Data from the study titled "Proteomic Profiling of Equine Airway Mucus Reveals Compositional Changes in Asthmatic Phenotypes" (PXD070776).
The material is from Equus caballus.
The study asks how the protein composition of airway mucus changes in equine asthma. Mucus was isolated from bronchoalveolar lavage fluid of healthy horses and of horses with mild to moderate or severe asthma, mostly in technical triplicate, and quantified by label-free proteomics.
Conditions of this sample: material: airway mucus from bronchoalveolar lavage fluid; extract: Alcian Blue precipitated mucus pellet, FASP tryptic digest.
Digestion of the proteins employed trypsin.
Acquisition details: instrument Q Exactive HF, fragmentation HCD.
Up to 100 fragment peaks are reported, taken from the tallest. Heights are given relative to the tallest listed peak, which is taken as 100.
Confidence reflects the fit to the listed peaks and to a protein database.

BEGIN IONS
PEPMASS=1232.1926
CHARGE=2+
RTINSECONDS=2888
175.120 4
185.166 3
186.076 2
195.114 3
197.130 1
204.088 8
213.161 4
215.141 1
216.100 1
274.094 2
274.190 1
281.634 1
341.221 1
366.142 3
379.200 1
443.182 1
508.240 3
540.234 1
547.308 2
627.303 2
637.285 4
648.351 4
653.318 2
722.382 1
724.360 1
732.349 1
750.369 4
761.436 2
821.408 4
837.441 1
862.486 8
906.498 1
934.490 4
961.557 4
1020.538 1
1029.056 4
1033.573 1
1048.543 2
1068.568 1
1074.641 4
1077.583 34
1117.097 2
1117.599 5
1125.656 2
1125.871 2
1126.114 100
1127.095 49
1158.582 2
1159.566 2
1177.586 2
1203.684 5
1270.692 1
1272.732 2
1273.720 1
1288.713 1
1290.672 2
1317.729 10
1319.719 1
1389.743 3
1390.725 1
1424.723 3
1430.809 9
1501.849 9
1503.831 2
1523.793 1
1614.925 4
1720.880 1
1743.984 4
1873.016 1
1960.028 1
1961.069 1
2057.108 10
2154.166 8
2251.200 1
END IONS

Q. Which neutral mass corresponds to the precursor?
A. The value is 2462.371 Da, the product of (m/z − 1.00728) and 2.

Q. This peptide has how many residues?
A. The peptide is 22 residues long.

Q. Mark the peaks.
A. 1126.114 y20(2+); 1077.583 y19(2+); 2057.108 y18; 1317.729 y11; 1501.849 y13; 1430.809 y12; 2154.166 y19; 862.486 y7; 1203.684 y10; 1117.599 y20-NH3(2+); 1074.641 y9; 961.557 y8; 175.120 y1; 1614.925 y14; 213.161 b2; 637.285 int(PPPSEE); 648.351 y5; 1743.984 y15; 1029.056 y18(2+); 508.240 int(PPPSE); 195.114 int(PP); 185.166 a2; 1389.743 b13; 1117.097 y20-H2O(2+); 761.436 y6; 547.308 y4; 627.303 int(PSEELA); 653.318 int(PPSEEL); 1068.568 y19-H2O(2+); 540.234 int(PPSEE); 379.200 int(PPPS); 2251.200 y20; 443.182 int(PSEE); 1960.028 y17; 1020.538 y18-NH3(2+); 197.130 int(TL-H2O); 274.190 y2; 215.141 int(TL); 1873.016 y16; 1033.573 b10

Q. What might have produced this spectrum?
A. VLPPPSEELALNELVTLTC[Carbamidomethyl]LVR [very high, 99%]

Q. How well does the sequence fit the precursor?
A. theoretical_mz=1232.1800; error=+10.2 ppm.